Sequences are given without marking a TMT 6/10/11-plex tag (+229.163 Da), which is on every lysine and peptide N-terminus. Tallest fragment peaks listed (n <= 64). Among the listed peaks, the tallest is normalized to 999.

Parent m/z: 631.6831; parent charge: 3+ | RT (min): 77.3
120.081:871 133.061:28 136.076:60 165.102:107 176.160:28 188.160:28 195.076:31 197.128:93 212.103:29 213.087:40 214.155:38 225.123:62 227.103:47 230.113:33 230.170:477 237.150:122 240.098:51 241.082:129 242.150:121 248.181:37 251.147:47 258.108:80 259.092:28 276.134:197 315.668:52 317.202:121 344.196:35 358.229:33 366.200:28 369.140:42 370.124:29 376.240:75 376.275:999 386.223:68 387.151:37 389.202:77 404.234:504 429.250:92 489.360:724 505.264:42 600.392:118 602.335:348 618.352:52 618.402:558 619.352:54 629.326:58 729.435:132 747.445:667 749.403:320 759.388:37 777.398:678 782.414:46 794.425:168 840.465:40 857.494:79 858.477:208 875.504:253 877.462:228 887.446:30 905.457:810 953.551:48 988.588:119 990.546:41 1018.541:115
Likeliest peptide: SSPEFQLQEELK
Confidence: 0.99
Close rivals: nothing close
Explained intensity: 83%; Backbone bonds with an ion: 9 of 11; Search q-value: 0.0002; Protein: Signal recognition particle subunit SRP68 (Srp68, Q9VSS2); Organism: Drosophila melanogaster; Residues the ladder does not order: P3-F5
Peak assignments:
y1	376.28
F immonium	120.08
b6	905.46
y2	489.36
b5	777.40
y4	747.45
y3	618.40
b2	404.23
intact tag	230.17
a5	749.40
y5	875.50
a6	877.46
y5-NH3	858.48
int FQ	276.13
y4-H2O	729.44
int EE-H2O	241.08
int QL	242.15
b1	317.20
y6	988.59
y3-H2O	600.39
b7	1018.54
y5-H2O(2+)	429.25
int QE	258.11
y5-H2O	857.49
a2	376.24
b2-H2O	386.22
int QE-H2O	240.10
int PE	227.10
int QEE-H2O	369.14
a7	990.55
int QL-CO	214.16
int QEE	387.15
b5-H2O	759.39
int QE-CO	230.11
b6-H2O	887.45
int EE	259.09

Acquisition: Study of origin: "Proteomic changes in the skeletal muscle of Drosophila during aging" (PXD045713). Sample: Drosophila melanogaster. Recorded for this sample: run type: fraction series; strain: w1118; material: thorax (skeletal muscle), male; mixed conditions: age 1 week and 8 weeks; fraction: 8. Protease: trypsin. Acquisition details: instrument Orbitrap Fusion, fragmentation HCD.